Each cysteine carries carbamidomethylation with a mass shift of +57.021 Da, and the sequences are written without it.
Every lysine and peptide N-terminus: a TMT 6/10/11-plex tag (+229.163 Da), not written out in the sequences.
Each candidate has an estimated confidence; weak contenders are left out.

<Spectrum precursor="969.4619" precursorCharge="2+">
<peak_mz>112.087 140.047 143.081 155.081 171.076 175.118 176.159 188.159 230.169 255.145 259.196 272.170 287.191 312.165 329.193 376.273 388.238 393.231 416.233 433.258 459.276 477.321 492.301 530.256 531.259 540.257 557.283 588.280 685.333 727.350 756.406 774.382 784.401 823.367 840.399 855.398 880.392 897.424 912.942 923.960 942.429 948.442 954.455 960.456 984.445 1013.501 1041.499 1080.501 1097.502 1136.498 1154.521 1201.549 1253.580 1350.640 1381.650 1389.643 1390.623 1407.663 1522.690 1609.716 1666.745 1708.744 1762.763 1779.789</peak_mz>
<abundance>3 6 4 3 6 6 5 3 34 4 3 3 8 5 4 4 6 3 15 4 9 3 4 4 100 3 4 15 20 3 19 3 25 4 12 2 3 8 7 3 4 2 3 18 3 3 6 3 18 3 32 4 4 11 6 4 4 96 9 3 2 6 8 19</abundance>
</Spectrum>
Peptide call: GEDGPVGP(+15.99)SGP(+15.99)P(+15.99)GPMGPR
How sure: 0.75
Precursor neutral mass: 1936.909 Da
Ion assignments:
112.087 → R-NH3 immonium
143.081 → int(GP(+15.99)-CO)
155.081 → int(GP)
171.076 → int(GP(+15.99))
175.118 → y1
230.169 → tag ion
255.145 → y2-NH3
259.196 → a1
272.170 → y2
287.191 → b1
312.165 → y3-NH3
329.193 → y3
388.238 → a2
416.233 → b2
531.259 → b3
540.257 → y5-NH3
557.283 → y5
588.280 → b4
685.333 → b5
727.350 → y7
756.406 → a6
784.401 → b6
823.367 → y8-NH3
840.399 → y8
880.392 → y9-NH3
897.424 → y9
960.456 → prec-H2O²⁺
984.445 → y10
1013.501 → a9
1041.499 → b9
1080.501 → b10-H2O
1097.502 → y11
1154.521 → y12
1253.580 → y13
1350.640 → y14
1389.643 → y15-H2O
1407.663 → y15
1522.690 → y16
1609.716 → b15
1666.745 → b16

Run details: In terms of species, the sample is from Nematostella vectensis. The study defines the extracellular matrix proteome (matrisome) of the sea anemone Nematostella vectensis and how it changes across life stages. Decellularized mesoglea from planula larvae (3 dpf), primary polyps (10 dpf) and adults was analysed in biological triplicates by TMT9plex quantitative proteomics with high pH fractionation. Sample details: material: decellularized mesoglea (extracellular matrix). Protein cleavage by trypsin. MS/MS acquired on Q Exactive.